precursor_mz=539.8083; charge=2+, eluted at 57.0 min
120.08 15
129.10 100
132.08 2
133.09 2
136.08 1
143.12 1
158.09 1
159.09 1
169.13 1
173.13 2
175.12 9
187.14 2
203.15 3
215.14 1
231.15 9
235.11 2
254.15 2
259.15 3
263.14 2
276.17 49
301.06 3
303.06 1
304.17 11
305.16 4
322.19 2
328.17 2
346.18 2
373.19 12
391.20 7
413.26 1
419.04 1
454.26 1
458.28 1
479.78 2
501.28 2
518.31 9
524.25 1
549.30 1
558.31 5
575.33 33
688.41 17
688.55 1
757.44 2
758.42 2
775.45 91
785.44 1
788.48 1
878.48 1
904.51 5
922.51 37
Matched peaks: y1 +R at 175.12, y2 +F at 322.19, y4 +PV at 518.31, y5 +G at 575.33, y6 +I at 688.41, y7 +S at 775.45, y8 +F at 922.51, b2 +(+57.02)-VF at 304.17, b3 +S at 391.20, y1-NH3 at 158.09, y2-NH3 at 305.16, y4-NH3 at 501.28, y5-NH3 at 558.31, y7-NH3 at 758.42, b3-H2O at 373.19, a1 at 129.10, a2 at 276.17, internal FS at 235.11, internal GPV at 254.15, F immonium at 120.08
Top hit: (+57.02)-VFSIGPVFR, good
Molecular formula: C52H79N13O12
Monoisotopic mass: 1077.5971 Da
Precursor mass error: +4.6 ppm
Share of listed intensity explained: 88%
Backbone bonds with an ion: 7 of 8
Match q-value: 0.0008
Protein: Aspartate--tRNA ligase, cytoplasmic (DARS1, P14868)
Taxon: Homo sapiens
Precursor neutral mass: 1077.602 Da

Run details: The sample was sourced from Homo sapiens. Proteins were digested with trypsin. Run on Q Exactive, fragmented with HCD.